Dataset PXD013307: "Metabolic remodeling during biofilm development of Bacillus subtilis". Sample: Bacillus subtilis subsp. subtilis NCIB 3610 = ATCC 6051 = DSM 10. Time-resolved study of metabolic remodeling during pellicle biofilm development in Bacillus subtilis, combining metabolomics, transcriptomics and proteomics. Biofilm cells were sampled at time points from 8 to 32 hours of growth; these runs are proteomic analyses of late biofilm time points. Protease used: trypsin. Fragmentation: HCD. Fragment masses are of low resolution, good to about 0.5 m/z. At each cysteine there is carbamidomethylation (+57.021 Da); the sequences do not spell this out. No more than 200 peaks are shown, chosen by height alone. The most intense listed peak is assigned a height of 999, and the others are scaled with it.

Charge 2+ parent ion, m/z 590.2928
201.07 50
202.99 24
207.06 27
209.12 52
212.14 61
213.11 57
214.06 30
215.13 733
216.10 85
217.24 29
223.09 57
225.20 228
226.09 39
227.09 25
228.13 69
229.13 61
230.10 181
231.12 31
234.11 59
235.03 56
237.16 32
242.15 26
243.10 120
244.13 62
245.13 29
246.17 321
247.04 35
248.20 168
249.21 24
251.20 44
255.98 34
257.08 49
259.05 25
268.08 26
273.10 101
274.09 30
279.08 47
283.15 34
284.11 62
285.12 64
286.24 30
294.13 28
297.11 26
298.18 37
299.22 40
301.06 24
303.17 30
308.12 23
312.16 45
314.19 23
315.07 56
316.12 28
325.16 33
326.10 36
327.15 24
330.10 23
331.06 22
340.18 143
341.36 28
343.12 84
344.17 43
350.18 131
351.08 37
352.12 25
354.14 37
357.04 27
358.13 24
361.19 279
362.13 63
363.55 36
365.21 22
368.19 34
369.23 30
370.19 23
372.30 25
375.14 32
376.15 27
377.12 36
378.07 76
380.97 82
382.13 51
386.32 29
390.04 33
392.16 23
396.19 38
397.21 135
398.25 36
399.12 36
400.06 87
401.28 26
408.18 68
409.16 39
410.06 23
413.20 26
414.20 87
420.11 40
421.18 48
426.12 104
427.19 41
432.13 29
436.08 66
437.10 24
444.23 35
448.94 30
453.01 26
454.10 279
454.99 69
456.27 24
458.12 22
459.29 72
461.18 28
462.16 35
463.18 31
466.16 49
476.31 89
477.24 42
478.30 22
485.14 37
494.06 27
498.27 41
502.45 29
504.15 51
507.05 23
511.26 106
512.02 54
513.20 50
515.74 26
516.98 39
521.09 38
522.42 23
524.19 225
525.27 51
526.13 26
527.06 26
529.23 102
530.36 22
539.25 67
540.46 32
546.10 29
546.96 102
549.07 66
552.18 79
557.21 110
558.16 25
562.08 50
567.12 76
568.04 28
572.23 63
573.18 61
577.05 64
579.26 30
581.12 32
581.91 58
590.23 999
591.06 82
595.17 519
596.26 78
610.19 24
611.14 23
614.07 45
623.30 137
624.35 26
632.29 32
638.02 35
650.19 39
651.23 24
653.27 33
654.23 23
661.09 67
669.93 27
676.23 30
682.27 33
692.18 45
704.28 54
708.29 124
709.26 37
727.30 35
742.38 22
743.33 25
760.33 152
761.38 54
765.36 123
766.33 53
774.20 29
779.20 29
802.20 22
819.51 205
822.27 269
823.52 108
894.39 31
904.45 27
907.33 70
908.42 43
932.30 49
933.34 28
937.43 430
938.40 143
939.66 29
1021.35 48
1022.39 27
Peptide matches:
1. SANFHFDITK 0.99
Modified residues: none
Elemental formula: C54H78N14O16
Theoretical neutral mass: 1178.5720 Da
Precursor error: -0.8 ppm
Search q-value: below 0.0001
Observed mass: 1178.571 Da
Residues the ladder does not order: T9-K10
Fragment matches: 230.10 -> y2-18, 248.20 -> y2, 273.10 -> b3, 361.19 -> y3, 362.13 -> y3 isotope, 392.16 -> a4, 420.11 -> b4, 454.10 -> y7^2+, 476.31 -> y4, 511.26 -> y8^2+, 529.23 -> a5, 539.25 -> b5-18, 546.96 -> y9^2+, 557.21 -> b5, 558.16 -> b5 isotope, 623.30 -> y5, 624.35 -> y5 isotope, 704.28 -> b6, 742.38 -> y6-18, 760.33 -> y6, 761.38 -> y6 isotope, 907.33 -> y7, 908.42 -> y7 isotope